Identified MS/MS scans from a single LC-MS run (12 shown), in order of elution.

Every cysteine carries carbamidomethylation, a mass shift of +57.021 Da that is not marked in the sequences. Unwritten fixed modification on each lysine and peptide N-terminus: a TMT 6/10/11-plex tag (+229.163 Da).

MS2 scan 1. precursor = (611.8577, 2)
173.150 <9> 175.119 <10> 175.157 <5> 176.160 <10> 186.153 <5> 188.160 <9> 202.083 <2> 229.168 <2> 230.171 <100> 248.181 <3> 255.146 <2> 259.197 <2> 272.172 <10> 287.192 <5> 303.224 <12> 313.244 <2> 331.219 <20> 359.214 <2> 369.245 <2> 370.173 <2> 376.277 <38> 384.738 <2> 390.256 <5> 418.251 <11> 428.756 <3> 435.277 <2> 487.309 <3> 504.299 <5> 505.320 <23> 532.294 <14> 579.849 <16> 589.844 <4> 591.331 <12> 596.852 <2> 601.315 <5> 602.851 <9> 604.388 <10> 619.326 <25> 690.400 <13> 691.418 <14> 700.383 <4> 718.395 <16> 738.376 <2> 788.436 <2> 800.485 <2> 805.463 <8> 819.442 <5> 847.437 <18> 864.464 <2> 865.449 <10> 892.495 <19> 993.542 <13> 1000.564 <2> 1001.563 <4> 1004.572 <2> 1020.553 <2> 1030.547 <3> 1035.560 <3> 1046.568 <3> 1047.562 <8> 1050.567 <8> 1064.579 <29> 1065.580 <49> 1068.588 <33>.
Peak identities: tag ion at 230.171, a1 at 303.224, b1 at 331.219, y1 at 376.277, a2 at 390.256, b2 at 418.251, y2-H2O at 487.309, a3 at 504.299, y2 at 505.320, b3 at 532.294, a4 at 591.331, b4-H2O at 601.315, p-H2O++ at 602.851, y3 at 604.388, b4 at 619.326, a5 at 690.400, y4 at 691.418, b5-H2O at 700.383, b5 at 718.395, y5-NH3 at 788.436, y5 at 805.463, a6 at 819.442, b6 at 847.437, y6 at 892.495
Best candidate: TSNSVEK (very high)
Share of listed intensity explained: 57%
From protein: Breast carcinoma-amplified sequence 1 homolog (Bcas1, Q80YN3)

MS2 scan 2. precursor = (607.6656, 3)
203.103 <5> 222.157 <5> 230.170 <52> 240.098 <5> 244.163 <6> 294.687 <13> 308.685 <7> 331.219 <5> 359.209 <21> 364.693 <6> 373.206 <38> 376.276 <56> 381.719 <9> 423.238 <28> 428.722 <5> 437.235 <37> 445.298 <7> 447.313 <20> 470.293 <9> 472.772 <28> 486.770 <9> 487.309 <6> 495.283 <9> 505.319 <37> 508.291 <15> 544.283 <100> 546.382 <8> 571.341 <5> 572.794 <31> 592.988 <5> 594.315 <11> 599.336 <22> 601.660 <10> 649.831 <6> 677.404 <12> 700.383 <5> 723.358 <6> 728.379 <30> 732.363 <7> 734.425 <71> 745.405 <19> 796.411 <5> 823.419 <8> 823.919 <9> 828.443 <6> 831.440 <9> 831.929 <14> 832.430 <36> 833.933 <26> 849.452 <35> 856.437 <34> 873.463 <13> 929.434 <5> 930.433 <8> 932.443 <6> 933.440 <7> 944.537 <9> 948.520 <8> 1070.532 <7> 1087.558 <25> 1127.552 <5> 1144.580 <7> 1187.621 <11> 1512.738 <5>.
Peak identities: tag ion at 230.170, b2++ at 244.163, b3++ at 308.685, b1 at 331.219, b4-NH3++ at 364.693, b4++ at 373.206, y1 at 376.276, b5-NH3++ at 428.722, b5++ at 437.235, b2-NH3 at 470.293, b6++ at 486.770, y2-H2O at 487.309, y2 at 505.319, b7++ at 544.283, b8++ at 572.794, y9-H2O++ at 594.315, b3-NH3 at 599.336, p-H2O+++ at 601.660, b10-H2O++ at 649.831, y4 at 677.404, b11++ at 723.358, b4-NH3 at 728.379, y5 at 734.425, b4 at 745.405, y6-H2O at 831.440, y6-NH3 at 832.430, y6 at 849.452, b5-NH3 at 856.437, b5 at 873.463, y7 at 948.520, b7-NH3 at 1070.532, b7 at 1087.558, b8-NH3 at 1127.552, b8 at 1144.580, y9-H2O at 1187.621
Best candidate: TREEQVDGATEK (very high)
Share of listed intensity explained: 72%
From protein: Dystonin (Dst, Q91ZU6)

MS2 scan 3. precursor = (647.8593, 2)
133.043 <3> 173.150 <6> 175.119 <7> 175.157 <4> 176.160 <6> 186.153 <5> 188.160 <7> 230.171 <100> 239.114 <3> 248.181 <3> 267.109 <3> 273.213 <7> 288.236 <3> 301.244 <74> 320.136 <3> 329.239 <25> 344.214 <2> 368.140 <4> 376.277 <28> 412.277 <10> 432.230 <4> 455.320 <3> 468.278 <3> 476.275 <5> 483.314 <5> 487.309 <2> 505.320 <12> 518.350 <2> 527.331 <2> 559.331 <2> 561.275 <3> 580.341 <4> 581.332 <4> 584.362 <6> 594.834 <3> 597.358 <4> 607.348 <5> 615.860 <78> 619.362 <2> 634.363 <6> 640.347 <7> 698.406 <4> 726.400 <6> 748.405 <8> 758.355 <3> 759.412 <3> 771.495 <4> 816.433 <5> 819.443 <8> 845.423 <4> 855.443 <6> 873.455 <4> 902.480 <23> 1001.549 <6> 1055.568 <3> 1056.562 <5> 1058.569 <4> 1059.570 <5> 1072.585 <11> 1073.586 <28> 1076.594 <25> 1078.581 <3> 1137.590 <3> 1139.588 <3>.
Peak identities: tag ion at 230.171, a1 at 301.244, b1 at 329.239, y1 at 376.277, b2-CH4SO at 412.277, b2 at 476.275, b3-CH4SO at 483.314, y2-H2O at 487.309, y2 at 505.320, b4-CH4SO at 597.358, p-CH4SO++ at 615.860, y3 at 634.363, b5-CH4SO at 726.400, y4 at 748.405, y5 at 819.443, b6-CH4SO at 855.443, y6-CH4SO at 902.480
Best candidate: VM(+15.99)ANEEK (very high)
Share of listed intensity explained: 62%
From protein: Serine/threonine-protein kinase TAO1 (Taok1, Q5F2E8)

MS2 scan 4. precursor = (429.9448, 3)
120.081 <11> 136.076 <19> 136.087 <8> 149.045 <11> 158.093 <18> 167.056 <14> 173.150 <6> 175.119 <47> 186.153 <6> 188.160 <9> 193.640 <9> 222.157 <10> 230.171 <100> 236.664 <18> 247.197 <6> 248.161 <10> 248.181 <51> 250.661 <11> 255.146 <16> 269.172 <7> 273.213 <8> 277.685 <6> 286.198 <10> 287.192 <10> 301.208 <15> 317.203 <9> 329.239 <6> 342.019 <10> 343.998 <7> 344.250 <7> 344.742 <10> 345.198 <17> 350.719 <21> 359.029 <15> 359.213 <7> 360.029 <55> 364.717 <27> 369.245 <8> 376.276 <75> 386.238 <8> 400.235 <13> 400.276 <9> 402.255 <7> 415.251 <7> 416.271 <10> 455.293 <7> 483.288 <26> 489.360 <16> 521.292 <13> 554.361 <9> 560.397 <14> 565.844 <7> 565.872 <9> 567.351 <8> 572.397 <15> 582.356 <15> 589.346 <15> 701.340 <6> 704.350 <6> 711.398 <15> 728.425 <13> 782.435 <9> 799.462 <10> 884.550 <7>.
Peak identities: b1++ at 193.640, tag ion at 230.171, b2++ at 250.661, b4++ at 364.717, y1 at 376.276, b5++ at 400.235, b2-NH3 at 483.288, y2 at 489.360, y3 at 560.397, b3-NH3 at 582.356, b4-NH3 at 711.398, b4 at 728.425, b5-NH3 at 782.435, b5 at 799.462
Best candidate: RNVEAIK (very high)
Share of listed intensity explained: 36%
From protein: Myosin-1 (Myh1, Q5SX40)

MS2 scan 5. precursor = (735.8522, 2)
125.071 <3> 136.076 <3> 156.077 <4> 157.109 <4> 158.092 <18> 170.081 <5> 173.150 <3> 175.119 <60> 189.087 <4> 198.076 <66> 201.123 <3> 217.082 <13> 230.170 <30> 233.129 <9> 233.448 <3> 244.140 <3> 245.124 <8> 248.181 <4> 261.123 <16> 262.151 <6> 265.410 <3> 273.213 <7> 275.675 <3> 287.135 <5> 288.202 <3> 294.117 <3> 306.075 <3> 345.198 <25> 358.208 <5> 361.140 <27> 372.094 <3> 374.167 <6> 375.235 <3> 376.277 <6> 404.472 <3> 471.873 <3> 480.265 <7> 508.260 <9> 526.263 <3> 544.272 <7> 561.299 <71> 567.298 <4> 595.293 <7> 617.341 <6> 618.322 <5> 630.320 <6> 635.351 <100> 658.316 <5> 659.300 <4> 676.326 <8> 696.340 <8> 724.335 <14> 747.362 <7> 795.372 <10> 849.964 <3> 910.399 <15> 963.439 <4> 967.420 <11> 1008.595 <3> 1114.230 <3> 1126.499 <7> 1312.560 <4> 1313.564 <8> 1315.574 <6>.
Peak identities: Y immonium at 136.076, y1-H2O at 157.109, y1-NH3 at 158.092, y1 at 175.119, int(SE-CO) at 189.087, int(LS) at 201.123, int(SE) at 217.082, tag ion at 230.170, y2-NH3 at 287.135, b1 at 345.198, y3-NH3 at 374.167, a2 at 480.265, b2 at 508.260, y5-NH3 at 544.272, y5 at 561.299, a3 at 567.298, b3 at 595.293, y6-H2O at 658.316, y6-NH3 at 659.300, y6 at 676.326, a4 at 696.340, b4 at 724.335, y7 at 747.362, b5 at 795.372, b6 at 910.399, y9 at 963.439, b7 at 967.420, y10 at 1126.499
Best candidate: DYSEADGLSER (very high)
Share of listed intensity explained: 52%
From protein: Band 4.1-like protein 1 (Epb41l1, Q9Z2H5)

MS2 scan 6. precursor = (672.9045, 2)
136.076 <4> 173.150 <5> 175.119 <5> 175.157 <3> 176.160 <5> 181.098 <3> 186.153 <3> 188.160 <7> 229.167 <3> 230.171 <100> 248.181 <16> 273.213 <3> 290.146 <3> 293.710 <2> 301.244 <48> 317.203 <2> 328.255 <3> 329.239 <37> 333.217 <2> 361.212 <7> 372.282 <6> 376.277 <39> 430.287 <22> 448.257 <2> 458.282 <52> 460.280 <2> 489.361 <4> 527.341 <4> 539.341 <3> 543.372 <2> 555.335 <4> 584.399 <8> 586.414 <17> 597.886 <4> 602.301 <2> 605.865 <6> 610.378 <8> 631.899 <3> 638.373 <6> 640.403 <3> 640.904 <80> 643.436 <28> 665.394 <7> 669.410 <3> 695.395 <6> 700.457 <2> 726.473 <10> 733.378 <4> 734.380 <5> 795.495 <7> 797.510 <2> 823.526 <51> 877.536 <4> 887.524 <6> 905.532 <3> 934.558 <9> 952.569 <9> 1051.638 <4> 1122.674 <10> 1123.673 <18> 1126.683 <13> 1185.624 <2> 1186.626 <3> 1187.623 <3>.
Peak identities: tag ion at 230.171, a1 at 301.244, b1 at 329.239, y1 at 376.277, a2 at 430.287, b2 at 458.282, y2 at 489.361, a3 at 527.341, b3 at 555.335, y3 at 586.414, b4-CH4SO at 638.373, p-CH4SO++ at 640.904, y4 at 643.436, b5-CH4SO at 695.395, y5-CH4SO at 726.473, y6-CH4SO at 823.526, y6 at 887.524, b7-CH4SO at 905.532, y7-CH4SO at 952.569
Best candidate: VEPM(+15.99)GPLK (very high)
Share of listed intensity explained: 70%
From protein: Semaphorin-7A (Sema7a, Q9QUR8)

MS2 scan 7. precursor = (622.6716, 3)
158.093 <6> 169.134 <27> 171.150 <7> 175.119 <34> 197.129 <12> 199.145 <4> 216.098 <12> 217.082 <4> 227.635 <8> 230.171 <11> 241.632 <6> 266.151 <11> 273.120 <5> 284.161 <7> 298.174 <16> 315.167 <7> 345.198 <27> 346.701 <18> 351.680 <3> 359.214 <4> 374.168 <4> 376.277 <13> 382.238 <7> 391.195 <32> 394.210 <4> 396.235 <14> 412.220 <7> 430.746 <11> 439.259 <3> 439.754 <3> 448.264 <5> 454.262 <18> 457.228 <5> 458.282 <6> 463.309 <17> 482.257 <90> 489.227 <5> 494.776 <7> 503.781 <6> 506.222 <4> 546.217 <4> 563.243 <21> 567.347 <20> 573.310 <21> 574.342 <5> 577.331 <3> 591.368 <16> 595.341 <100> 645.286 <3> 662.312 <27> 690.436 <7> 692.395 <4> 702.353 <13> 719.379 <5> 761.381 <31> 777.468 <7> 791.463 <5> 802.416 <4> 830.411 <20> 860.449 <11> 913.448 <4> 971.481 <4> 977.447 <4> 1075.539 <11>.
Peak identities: y1-NH3 at 158.093, int(PV-CO) at 169.134, int(VV-CO) at 171.150, y1 at 175.119, int(PV) at 197.129, int(VV) at 199.145, int(SQ) at 216.098, int(DT) at 217.082, tag ion at 230.171, b2++ at 241.632, int(PVS-H2O) at 266.151, y2-NH3 at 273.120, int(PVS) at 284.161, b3++ at 298.174, int(VSQ) at 315.167, b1 at 345.198, b4++ at 346.701, y3-NH3 at 374.168, y3 at 391.195, b5++ at 396.235, int(PVSQ) at 412.220, b6-H2O++ at 430.746, b6++ at 439.754, a2 at 454.262, b2 at 482.257, b7-H2O++ at 494.776, b7++ at 503.781, y4 at 506.222, y5-NH3 at 546.217, y5 at 563.243, a3 at 567.347, b3-H2O at 577.331, b3 at 595.341, y6-NH3 at 645.286, y6 at 662.312, b4 at 692.395, y7 at 761.381, b5 at 791.463, y8 at 860.449, y9-NH3 at 971.481, y10 at 1075.539
Best candidate: DHLPVSQVVVGDTDR (very high)
Share of listed intensity explained: 78%
From protein: Contactin-associated protein-like 2 (Cntnap2, Q9CPW0)
Another precursor seems to contribute: EVDEQM(+15.99)LSVQSK [z=3] - y1 at 376.277, b2 at 458.282, y2 at 463.309, b3 at 573.310, y3 at 591.368, y4 at 690.436, b4 at 702.353, y5 at 777.468, b5 at 830.411, b6 at 977.447

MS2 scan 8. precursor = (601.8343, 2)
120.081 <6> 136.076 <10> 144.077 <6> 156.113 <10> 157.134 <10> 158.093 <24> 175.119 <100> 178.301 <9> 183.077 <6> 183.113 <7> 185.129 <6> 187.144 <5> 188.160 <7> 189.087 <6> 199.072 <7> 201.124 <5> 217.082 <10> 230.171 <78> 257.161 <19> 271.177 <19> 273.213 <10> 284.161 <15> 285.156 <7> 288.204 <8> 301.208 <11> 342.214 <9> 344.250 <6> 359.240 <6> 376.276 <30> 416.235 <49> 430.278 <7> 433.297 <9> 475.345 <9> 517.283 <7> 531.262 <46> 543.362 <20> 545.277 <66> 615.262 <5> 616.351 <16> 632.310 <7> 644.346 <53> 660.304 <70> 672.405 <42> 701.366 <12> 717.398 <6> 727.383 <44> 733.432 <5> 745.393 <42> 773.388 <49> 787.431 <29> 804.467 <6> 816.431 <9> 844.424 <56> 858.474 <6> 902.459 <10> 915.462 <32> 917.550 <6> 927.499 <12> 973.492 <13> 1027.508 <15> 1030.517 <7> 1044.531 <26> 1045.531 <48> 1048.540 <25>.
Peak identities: int(LA-CO) at 157.134, y1-NH3 at 158.093, y1 at 175.119, int(LA) at 185.129, tag ion at 230.171, y2-NH3 at 271.177, a1 at 273.213, y2 at 288.204, b1 at 301.208, y3-NH3 at 342.214, y3 at 359.240, b2 at 416.235, y4 at 430.278, b3 at 531.262, y5 at 543.362, a4 at 632.310, b4 at 660.304, y6 at 672.405, a5 at 745.393, b5 at 773.388, y7 at 787.431, a6 at 816.431, b6 at 844.424, y8 at 902.459, b7 at 915.462
Best candidate: ADDELAALR (very high)
Share of listed intensity explained: 57%
From protein: Nestin (Nes, Q6P5H2)

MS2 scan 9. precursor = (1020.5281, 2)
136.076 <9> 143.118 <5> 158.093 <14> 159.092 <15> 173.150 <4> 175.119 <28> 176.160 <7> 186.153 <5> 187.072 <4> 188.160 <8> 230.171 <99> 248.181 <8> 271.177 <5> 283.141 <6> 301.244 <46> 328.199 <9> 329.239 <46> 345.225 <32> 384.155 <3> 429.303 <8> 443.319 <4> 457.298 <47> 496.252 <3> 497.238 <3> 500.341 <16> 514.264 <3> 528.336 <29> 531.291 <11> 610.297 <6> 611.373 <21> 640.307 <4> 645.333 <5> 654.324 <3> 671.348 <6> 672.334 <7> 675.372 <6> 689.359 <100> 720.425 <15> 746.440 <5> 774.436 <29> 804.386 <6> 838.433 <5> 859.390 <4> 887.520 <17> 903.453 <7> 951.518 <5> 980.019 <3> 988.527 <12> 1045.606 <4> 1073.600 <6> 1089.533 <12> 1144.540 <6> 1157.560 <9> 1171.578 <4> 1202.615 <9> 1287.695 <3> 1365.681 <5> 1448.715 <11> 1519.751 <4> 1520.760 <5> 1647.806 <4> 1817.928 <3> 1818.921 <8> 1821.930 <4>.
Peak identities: Y immonium at 136.076, y1-NH3 at 158.093, W immonium at 159.092, y1 at 175.119, int(GE) at 187.072, tag ion at 230.171, y2-NH3 at 271.177, a1 at 301.244, y3-NH3 at 328.199, b1 at 329.239, y3 at 345.225, a2 at 429.303, b2 at 457.298, a3 at 500.341, y5-NH3 at 514.264, b3 at 528.336, y5 at 531.291, b4-CH4SO at 611.373, y7-H2O at 671.348, y7-NH3 at 672.334, b4 at 675.372, y7 at 689.359, b5-CH4SO at 774.436, y8 at 804.386, b5 at 838.433, b6-CH4SO at 887.520, y9 at 903.453, b6 at 951.518, p-CH4SO++ at 988.527, b7-CH4SO at 1073.600, y10 at 1089.533, y11 at 1202.615, b9-CH4SO at 1287.695, y12 at 1365.681, y13-CH4SO at 1448.715, y14-CH4SO at 1519.751, y14-CH4SO isotope at 1520.760, y15-CH4SO at 1647.806
Best candidate: VQAM(+15.99)YIWVDGTGEGLR (very high)
Share of listed intensity explained: 83%
From protein: Glutamine synthetase (Glul, P15105)

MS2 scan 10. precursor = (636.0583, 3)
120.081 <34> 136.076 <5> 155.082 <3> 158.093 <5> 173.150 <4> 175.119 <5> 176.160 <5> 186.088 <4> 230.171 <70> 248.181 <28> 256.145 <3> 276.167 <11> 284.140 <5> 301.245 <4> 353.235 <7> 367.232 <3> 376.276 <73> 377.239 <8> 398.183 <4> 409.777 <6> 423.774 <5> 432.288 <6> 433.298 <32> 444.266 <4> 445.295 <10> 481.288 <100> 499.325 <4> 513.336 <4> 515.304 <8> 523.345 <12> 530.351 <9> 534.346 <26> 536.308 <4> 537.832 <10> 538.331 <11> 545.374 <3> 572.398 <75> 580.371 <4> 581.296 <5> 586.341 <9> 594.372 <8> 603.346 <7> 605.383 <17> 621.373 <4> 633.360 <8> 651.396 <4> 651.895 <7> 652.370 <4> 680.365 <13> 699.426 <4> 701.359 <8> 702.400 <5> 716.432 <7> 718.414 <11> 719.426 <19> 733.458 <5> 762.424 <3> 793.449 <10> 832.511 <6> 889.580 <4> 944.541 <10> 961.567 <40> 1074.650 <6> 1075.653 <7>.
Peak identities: F immonium at 120.081, int(NA-CO) at 158.093, int(NA) at 186.088, tag ion at 230.171, b4++ at 367.232, y1 at 376.276, b5++ at 423.774, y2 at 433.298, b6++ at 481.288, y3 at 534.346, b7++ at 537.832, b7++ isotope at 538.331, b8++ at 594.372, b3-NH3 at 603.346, y4 at 605.383, b9++ at 651.396, y5-NH3 at 702.400, b4-NH3 at 716.432, y5 at 719.426, b4 at 733.458, y6 at 832.511, b6-NH3 at 944.541, b6 at 961.567, b7 at 1074.650, b7 isotope at 1075.653
Best candidate: RSFLLDLLNATGK (very high)
Share of listed intensity explained: 61%

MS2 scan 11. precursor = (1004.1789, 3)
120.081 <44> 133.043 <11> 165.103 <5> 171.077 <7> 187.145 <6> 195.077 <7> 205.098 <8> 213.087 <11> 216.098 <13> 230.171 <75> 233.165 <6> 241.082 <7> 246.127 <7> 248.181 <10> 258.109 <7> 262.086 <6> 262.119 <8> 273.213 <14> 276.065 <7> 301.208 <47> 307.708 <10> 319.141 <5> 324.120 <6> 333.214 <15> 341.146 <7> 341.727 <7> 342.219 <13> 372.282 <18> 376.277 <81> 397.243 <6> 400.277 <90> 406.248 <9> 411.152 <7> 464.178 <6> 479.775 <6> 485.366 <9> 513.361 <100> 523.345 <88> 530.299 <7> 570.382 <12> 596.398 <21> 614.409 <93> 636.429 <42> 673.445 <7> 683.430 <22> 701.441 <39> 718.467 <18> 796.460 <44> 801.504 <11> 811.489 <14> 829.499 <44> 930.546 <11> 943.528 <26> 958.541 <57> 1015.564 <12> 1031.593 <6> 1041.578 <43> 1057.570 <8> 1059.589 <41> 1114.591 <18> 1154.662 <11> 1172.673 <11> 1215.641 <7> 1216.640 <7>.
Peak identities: F immonium at 120.081, C(cam) immonium at 133.043, int(FG) at 205.098, int(SQ) at 216.098, tag ion at 230.171, int(QE) at 258.109, int(CT) at 262.086, int(NF) at 262.119, a1 at 273.213, int(DC) at 276.065, b1 at 301.208, int(GNF) at 319.141, a2 at 372.282, y1 at 376.277, b2 at 400.277, a3 at 485.366, b3 at 513.361, y2 at 523.345, b4-H2O at 596.398, b4 at 614.409, y3 at 636.429, a5 at 673.445, b5-H2O at 683.430, b5 at 701.441, y4 at 796.460, a6 at 801.504, b6-H2O at 811.489, b6 at 829.499, a7 at 930.546, y5 at 943.528, b7 at 958.541, a8 at 1031.593, b8-H2O at 1041.578, y6 at 1057.570, b8 at 1059.589, y7 at 1114.591, b9-H2O at 1154.662, b9 at 1172.673, y8 at 1215.641, y8 isotope at 1216.640
Best candidate: AVLTSQETLFGGSDCTGNFCLFK (very high)
Share of listed intensity explained: 85%
From protein: Serotransferrin (Tf, Q921I1)

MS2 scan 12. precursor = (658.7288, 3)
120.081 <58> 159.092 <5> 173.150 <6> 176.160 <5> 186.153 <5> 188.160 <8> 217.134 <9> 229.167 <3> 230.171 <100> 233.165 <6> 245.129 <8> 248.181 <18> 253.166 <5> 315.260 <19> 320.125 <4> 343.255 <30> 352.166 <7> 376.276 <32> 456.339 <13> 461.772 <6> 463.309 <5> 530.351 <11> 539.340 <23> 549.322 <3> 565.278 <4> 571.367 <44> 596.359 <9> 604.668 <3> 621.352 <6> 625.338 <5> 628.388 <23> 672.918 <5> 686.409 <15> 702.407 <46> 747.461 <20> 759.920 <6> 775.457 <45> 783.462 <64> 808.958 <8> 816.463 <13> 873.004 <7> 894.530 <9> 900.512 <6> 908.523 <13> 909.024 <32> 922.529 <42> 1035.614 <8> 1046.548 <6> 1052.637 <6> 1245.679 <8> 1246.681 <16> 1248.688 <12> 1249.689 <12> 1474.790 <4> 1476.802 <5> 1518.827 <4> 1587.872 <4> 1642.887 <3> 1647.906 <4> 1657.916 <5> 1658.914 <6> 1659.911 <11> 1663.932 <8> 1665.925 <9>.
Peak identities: F immonium at 120.081, int(PF-CO) at 217.134, tag ion at 230.171, int(PF) at 245.129, a1 at 315.260, int(DGF) at 320.125, b1 at 343.255, int(GFF) at 352.166, y1 at 376.276, b2 at 456.339, y5-NH3++ at 461.772, y2 at 539.340, b3 at 571.367, b8++ at 596.359, b4 at 628.388, y3 at 686.409, y9++ at 702.407, a5 at 747.461, y10++ at 759.920, b5 at 775.457, y4 at 783.462, y11++ at 816.463, a6 at 894.530, b6 at 922.529, b7 at 1035.614, y10 at 1518.827
Best candidate: LLDGFFIRPFYK (very high)
Share of listed intensity explained: 69%

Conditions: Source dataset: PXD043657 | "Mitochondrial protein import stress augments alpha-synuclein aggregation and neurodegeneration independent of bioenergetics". The sample analysed here came from Mus musculus. Sample details: material: spinal cord, Triton X-100 insoluble fraction; extract: 0.5% Triton X-100 insoluble fraction. Digestion was done with trypsin. Recorded on Orbitrap Fusion Lumos.